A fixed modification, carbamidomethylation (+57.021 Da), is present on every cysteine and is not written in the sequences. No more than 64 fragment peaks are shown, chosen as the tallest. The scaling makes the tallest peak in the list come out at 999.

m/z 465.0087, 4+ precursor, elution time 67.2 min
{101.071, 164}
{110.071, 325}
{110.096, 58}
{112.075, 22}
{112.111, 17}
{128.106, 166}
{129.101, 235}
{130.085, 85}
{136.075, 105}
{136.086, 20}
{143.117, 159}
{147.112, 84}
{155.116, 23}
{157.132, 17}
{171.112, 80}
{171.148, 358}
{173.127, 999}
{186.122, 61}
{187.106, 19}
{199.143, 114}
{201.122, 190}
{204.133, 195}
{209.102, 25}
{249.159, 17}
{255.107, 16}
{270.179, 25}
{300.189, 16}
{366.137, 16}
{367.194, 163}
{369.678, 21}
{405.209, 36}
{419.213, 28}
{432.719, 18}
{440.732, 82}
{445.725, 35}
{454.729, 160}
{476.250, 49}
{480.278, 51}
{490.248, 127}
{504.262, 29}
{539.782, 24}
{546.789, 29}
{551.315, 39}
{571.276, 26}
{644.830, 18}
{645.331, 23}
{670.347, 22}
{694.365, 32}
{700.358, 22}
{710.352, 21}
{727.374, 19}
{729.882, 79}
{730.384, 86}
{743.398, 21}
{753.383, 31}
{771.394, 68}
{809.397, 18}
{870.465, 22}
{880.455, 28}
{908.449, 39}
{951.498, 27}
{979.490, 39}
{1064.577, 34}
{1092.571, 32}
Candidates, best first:
* TVVVAVEDRVTHALYGK: 0.99
Modifications: none | Elemental formula: C83H137N23O25 | Theoretical neutral mass: 1856.0156 Da | Bond coverage: 10 of 16 | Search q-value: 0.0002 | Source protein: Small ribosomal subunit protein uS17 (rpsQ, Q9L0D1) | Organism: Streptomyces coelicolor | Neutral mass: 1856.006 Da | Residues the ladder does not order: T1-V2, E7-H12
What each peak is: 173.127 -> a2+ | 171.148 -> internal VV-CO | 110.071 -> H immonium | 129.101 -> y1-H2O+ | 204.133 -> y2+ | 201.122 -> b2+ | 367.194 -> y3+ | 143.117 -> internal VA-CO | 199.143 -> internal VV | 136.075 -> Y immonium | 730.384 -> y13++ iso1 | 130.085 -> y1-NH3+ | 147.112 -> y1+ | 171.112 -> internal VA | 729.882 -> y13++ | 186.122 -> y2-H2O+ | 480.278 -> y4+ | 551.315 -> y5+ | 405.209 -> internal ALYG | 694.365 -> y12++ | 270.179 -> internal VVA | 209.102 -> internal HA | 645.331 -> y11++ iso1 | 187.106 -> y2-NH3+ | 644.830 -> y11++ | 300.189 -> b3+

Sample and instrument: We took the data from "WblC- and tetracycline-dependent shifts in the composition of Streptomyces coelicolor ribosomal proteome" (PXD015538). The sample analysed here came from Streptomyces coelicolor A3(2). The enzyme used for digestion was trypsin. Instrument = Q Exactive; fragmentation = HCD.